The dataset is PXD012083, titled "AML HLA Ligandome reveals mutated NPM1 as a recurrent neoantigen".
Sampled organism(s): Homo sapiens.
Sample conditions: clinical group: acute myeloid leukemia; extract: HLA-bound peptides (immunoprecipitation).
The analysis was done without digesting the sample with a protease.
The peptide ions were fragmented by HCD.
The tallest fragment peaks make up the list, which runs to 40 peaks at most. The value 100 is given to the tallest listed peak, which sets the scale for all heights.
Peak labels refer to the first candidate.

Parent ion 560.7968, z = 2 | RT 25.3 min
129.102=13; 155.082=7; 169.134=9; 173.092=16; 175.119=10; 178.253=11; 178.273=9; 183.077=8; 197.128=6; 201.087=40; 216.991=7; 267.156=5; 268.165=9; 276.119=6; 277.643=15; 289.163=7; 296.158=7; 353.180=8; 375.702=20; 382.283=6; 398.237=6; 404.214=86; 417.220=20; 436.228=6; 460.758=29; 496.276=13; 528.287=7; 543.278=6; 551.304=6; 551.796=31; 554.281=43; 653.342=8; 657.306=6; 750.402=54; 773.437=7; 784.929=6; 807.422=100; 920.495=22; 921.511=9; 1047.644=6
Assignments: 175.119 y1 | 289.163 y2 | 417.220 y3 | 554.281 y4 | 653.342 y5 | 750.402 y6 | 375.702 y6 2+ | 807.422 y7 | 404.214 y7 2+ | 460.758 y8 2+ | 496.276 y9 2+ | 201.087 b2 | 183.077 b2-H2O | 296.158 b3-H2O | 353.180 b4-H2O | 173.092 a2 | 551.796 precursor-H2O 2+ | 155.082 internal-GP | 169.134 internal-PV-CO | 197.128 internal-PV | 268.165 internal-IGP
Ranked matches:
#1 EAIGPVHQNR (0.99)
Modified residues: none; Mass error: +0.5 ppm; Explained intensity: 77%; Observed mass: 1119.579 Da; Order not fixed by the main ion series: none